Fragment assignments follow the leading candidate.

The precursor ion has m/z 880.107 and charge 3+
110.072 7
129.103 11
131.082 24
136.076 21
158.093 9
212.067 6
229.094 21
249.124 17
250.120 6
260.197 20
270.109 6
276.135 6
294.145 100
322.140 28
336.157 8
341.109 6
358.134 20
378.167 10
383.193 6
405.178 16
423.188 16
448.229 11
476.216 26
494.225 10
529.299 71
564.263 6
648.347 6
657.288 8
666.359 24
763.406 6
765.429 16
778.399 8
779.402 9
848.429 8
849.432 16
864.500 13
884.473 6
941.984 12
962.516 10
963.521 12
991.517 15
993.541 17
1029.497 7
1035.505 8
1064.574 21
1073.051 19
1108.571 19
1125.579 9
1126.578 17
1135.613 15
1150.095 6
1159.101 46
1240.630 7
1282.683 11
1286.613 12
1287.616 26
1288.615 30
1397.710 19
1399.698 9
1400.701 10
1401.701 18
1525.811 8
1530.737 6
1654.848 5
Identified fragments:
m/z 260.197: y(2) +LK
m/z 529.299: y(5) +PGD
m/z 666.359: y(6) +H
m/z 765.429: y(7) +V
m/z 864.500: y(8) +V
m/z 993.541: y(9) +E
m/z 1064.574: y(10) +A
m/z 1135.613: y(11) +A
m/z 1282.683: y(12) +F
m/z 1397.710: y(13) +D
m/z 1525.811: y(14) +K
m/z 763.406: y(14) 2+
m/z 1654.848: y(15) +E
m/z 884.473: y(16) 2+ +L
m/z 941.984: y(17) 2+ +D
m/z 991.517: y(18) 2+ +V
m/z 1073.051: y(19) 2+ +Y
m/z 1108.571: y(20) 2+ +A
m/z 1159.101: y(21) 2+ +T
m/z 1240.630: y(22) 2+ +Y
m/z 322.140: b(2) +[Carbamidomethyl]-TY
m/z 423.188: b(3) +T
m/z 494.225: b(4) +A
m/z 657.288: b(5) +Y
m/z 129.103: y(1)-H2O
m/z 648.347: y(6)-H2O
m/z 1150.095: y(21)-H2O 2+
m/z 405.178: b(3)-H2O
m/z 476.216: b(4)-H2O
m/z 131.082: a(1)
m/z 294.145: a(2)
m/z 270.109: internal PGD
m/z 336.157: internal YTA
m/z 378.167: internal YVD
m/z 383.193: internal PGDL
m/z 110.072: immonium H
m/z 136.076: immonium Y
Shortlist:
#1 [Carbamidomethyl]-TYTAYVDLEKDFAAEVVHPGDLK, probability 0.75
#2 none of these, probability 0.25
Neutral mass: 2637.299 Da

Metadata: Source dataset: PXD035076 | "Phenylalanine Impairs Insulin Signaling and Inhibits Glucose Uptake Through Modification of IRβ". The sample is from Homo sapiens. Conditions of this sample: strain: HepG2; material: cells; genotype: ectopic expression of FLAG-tagged insulin receptor; extract: anti-FLAG immunoprecipitation of insulin receptor, on-bead trypsin digest. Peptides were generated by digestion with trypsin. Fragment spectra were generated by HCD and measured on Orbitrap Fusion Lumos.